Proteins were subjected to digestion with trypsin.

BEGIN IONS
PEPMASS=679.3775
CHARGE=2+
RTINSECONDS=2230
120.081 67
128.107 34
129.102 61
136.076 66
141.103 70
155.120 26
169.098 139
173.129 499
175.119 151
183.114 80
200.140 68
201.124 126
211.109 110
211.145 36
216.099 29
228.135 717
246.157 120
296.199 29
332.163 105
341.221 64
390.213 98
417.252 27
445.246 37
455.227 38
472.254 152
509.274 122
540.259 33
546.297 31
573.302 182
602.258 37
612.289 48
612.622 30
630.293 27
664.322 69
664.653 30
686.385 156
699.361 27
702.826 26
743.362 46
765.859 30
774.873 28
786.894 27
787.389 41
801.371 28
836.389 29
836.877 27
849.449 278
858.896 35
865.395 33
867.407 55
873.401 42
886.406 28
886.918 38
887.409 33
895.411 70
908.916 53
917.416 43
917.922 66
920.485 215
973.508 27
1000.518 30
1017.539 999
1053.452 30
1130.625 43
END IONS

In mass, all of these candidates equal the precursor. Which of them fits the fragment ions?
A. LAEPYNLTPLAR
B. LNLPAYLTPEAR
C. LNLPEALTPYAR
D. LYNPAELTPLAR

Answer: B

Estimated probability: 0.99
Assignments:
136.076	imm(Y)
141.103	int PA-CO
169.098	int PA
175.119	y1
200.140	a2
211.109	b2-NH3
211.145	int LP
228.135	b2
246.157	y2
332.163	int PAY
341.221	b3
445.246	int LPAY
455.227	y4-NH3
472.254	y4
509.274	y9²⁺
546.297	int PAYLT
573.302	y5
686.385	y6
849.449	y7
920.485	y8
1000.518	y9-NH3
1017.539	y9
1130.625	y10